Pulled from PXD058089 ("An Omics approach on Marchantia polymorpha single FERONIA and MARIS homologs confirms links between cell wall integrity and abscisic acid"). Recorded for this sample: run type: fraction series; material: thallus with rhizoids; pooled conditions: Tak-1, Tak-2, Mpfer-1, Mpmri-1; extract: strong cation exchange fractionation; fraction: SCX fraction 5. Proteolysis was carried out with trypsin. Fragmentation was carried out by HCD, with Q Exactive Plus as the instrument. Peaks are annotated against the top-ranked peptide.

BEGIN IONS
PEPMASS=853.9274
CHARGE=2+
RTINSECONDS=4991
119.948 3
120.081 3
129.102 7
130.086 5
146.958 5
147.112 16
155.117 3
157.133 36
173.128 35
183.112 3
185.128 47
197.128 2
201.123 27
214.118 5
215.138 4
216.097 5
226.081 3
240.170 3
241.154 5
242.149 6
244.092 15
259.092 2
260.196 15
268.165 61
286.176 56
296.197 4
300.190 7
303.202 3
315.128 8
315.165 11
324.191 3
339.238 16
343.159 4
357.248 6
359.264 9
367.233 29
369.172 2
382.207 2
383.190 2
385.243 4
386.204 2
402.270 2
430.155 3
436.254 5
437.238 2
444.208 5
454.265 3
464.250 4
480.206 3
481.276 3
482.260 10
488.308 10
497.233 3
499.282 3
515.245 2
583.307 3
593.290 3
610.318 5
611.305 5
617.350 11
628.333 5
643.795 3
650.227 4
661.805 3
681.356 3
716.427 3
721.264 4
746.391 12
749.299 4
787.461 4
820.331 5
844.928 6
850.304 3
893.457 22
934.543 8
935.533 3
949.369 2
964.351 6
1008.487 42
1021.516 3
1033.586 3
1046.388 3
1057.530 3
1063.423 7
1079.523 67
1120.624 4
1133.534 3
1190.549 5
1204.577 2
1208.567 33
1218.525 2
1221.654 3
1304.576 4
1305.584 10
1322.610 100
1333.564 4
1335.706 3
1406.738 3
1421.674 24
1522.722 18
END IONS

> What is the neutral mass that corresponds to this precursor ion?
1705.840 Da = 2 × (m/z − 1.00728).

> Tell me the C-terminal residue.
K (lysine).

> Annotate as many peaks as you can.
147.112: y1, 260.196: y2, 359.264: y3, 488.308: y4, 617.350: y5, 746.391: y6, 893.457: y7, 1008.487: y8, 1079.523: y9, 1208.567: y10, 1322.610: y11, 661.805: y11^2, 1421.674: y12, 1522.722: y13, 185.128: b2, 286.176: b3, 385.243: b4, 499.282: b5, 628.333: b6, 129.102: y1-18, 130.086: y1-17, 1190.549: y10-18, 1305.584: y11-17, 268.165: b3-18, 367.233: b4-18, 481.276: b5-18, 482.260: b5-17, 610.318: b6-18, 611.305: b6-17, 681.356: b7-18, 157.133: a2, 357.248: a4, 844.928: prec-18^2, 197.128: int(LT-18), 214.118: int(VN), 215.138: int(LT), 216.097: int(NE-28), 226.081: int(NE-18), 244.092: int(NE), 259.092: int(EE), 315.128: int(NEA), 315.165: int(TVN), 343.159: int(VNE), 430.155: int(NEAD), 444.208: int(TVNE), 120.081: F immonium

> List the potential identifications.
ALTVNEADFEEEVLK [firm, 99%]
Probable second peptide in the scan: SLVANTSVFASQVVGVK, charge 2, m/z 853.48; its peaks: 201.123: b2, 300.190: b3, 303.202: y3, 402.270: y4, 716.427: y7, 787.461: y8